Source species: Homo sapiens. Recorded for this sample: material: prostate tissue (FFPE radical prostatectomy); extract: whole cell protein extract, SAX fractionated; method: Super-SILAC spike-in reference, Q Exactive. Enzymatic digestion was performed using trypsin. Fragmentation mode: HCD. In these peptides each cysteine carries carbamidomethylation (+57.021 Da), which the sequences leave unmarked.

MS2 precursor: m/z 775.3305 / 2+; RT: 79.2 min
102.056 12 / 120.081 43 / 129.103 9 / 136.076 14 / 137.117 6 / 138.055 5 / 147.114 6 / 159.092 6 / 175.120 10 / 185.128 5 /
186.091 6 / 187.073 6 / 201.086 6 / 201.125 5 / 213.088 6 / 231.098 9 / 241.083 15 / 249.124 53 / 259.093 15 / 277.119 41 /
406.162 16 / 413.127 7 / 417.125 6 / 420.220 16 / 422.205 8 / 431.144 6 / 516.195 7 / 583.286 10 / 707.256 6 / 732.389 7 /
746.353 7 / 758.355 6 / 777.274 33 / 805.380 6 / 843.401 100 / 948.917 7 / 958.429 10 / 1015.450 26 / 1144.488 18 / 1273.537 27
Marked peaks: y1 +R at 175.120, y4 +SSA at 420.220, y5 +Y at 583.286, y6 +Y at 746.353, y7 +P at 843.401, y7²⁺ at 422.205, y8 +N(deam) at 958.429, y9 +G at 1015.450, y10 +E at 1144.488, y11 +E at 1273.537, b2 +FE at 277.119, b3 +E at 406.162, b6 +EGN(deam) at 707.256, a2 at 249.124, EG internal at 187.073, N(deam)P internal at 213.088, EE-CO internal at 231.098, EE-H2O internal at 241.083, EE internal at 259.093, EEGN(deam) internal at 431.144, imm. E at 102.056, imm. F at 120.081, imm. Y at 136.076
Top candidate: FEEEGN(deam)PYYSSAR, very strong
Formula: C68H92N16O26 | Theoretical neutral mass: 1548.6369 Da | Error: +6.2 ppm | Matched intensity: 78% | Bonds covered: 9 of 12 | From protein: Methylcrotonoyl-CoA carboxylase beta chain, mitochondrial (MCCC2, Q9HCC0) | Measured neutral mass: 1548.646 Da | Order not shown by the fragments: F1-E2, S10-A12